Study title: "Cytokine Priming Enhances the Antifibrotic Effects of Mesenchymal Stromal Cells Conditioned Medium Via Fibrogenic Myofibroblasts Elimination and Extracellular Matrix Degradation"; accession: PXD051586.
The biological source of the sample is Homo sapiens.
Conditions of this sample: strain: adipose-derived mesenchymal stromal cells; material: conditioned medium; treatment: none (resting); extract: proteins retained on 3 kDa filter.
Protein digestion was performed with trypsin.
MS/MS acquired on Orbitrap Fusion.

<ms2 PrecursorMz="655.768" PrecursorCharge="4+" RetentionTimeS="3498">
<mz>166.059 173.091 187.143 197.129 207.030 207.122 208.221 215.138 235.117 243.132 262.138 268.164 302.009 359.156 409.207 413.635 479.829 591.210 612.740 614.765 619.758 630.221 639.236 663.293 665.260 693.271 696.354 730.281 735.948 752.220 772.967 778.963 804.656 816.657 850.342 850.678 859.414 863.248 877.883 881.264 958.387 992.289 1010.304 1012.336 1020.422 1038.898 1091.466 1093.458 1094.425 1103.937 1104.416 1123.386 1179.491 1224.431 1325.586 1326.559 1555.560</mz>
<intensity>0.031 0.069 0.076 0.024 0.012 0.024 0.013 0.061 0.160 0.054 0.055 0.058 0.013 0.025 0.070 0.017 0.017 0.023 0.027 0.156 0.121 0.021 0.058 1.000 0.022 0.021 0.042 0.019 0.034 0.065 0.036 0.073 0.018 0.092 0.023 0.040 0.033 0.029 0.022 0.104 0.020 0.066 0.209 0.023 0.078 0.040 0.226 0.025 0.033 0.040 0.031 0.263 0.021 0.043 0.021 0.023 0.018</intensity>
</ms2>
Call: ATLEEC(cm)C(cm)AKDDPHAC(cm)YSTVFDK, 99%
Modified residues: carboxymethylation on C6, carboxymethylation on C7 and carboxymethylation on C15 | Elemental formula: C109H162N26O43S3 | Bonds covered: 15 of 21 | Organism: Bos taurus | Neutral mass: 2619.043 Da | Termini: one end was not made by the enzyme
Peak assignments: 262.138 -> y2 | 409.207 -> y3 | 696.354 -> y6 | 859.414 -> y7 | 1020.422 -> y8 | 1091.466 -> y9 | 614.765 -> y10²⁺ | 1325.586 -> y11 | 663.293 -> y11²⁺ | 877.883 -> y15²⁺ | 958.387 -> y16²⁺ | 1038.898 -> y17²⁺ | 735.948 -> y18³⁺ | 778.963 -> y19³⁺ | 816.657 -> y20³⁺ | 612.740 -> y20⁴⁺ | 850.342 -> y21³⁺ | 173.091 -> b2 | 268.164 -> b3-H2O | 639.236 -> b11-H2O²⁺ | 187.143 -> internal-TL-CO | 197.129 -> internal-TL-H2O | 207.122 -> internal-PH-CO | 215.138 -> internal-TL | 235.117 -> internal-PH | 243.132 -> internal-LE | 359.156 -> internal-KDD | 850.678 -> y21³⁺+i